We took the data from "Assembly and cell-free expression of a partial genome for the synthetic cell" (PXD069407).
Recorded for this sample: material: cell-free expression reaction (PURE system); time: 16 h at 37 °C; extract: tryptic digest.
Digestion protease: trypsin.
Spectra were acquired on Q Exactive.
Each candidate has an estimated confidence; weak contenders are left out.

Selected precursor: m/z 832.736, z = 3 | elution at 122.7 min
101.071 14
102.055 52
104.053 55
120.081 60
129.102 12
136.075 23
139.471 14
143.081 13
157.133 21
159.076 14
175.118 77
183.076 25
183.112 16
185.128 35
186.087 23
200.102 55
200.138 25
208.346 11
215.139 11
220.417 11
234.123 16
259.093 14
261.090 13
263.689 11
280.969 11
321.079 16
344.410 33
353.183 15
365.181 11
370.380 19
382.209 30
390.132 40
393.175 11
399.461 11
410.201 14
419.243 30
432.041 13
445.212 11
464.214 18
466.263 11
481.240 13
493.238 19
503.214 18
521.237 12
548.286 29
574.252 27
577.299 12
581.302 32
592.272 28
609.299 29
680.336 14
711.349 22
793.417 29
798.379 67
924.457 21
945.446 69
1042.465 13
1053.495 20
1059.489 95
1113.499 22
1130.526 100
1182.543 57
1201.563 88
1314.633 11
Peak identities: [(175.118, "y1 +R"), (419.243, "y3 +MI"), (548.286, "y4 +E"), (711.349, "y5 +Y"), (798.379, "y6 +S"), (945.446, "y7 +F"), (1059.489, "y8 +N"), (1130.526, "y9 +A"), (1201.563, "y10 +A"), (200.102, "b2 +AQ"), (609.299, "b6"), (680.336, "b7 +A"), (793.417, "b8 +L"), (924.457, "b9 +M"), (1053.495, "b10 +E"), (1182.543, "b11 +E"), (1042.465, "y8-17"), (1113.499, "y9-17"), (183.076, "b2-17"), (592.272, "b6-17"), (581.302, "a6"), (143.081, "internal AA"), (157.133, "internal AI-28"), (185.128, "internal AI"), (186.087, "internal AN"), (259.093, "internal EE"), (261.090, "internal ME"), (353.183, "internal N(-17.03)AIA"), (390.132, "internal MEE"), (410.201, "internal QN(-17.03)AI"), (445.212, "internal ALME"), (503.214, "internal LMEE"), (101.071, "immonium Q"), (102.055, "immonium E"), (104.053, "immonium M"), (120.081, "immonium F"), (136.075, "immonium Y")]
Call: AQQN(-17.03)AIALMEEIAANFSYEMIR, probability 0.65; else AQQ(-17.03)NAIALMEEIAANFSYEMIR, probability 0.05
Neutral mass: 2495.186 Da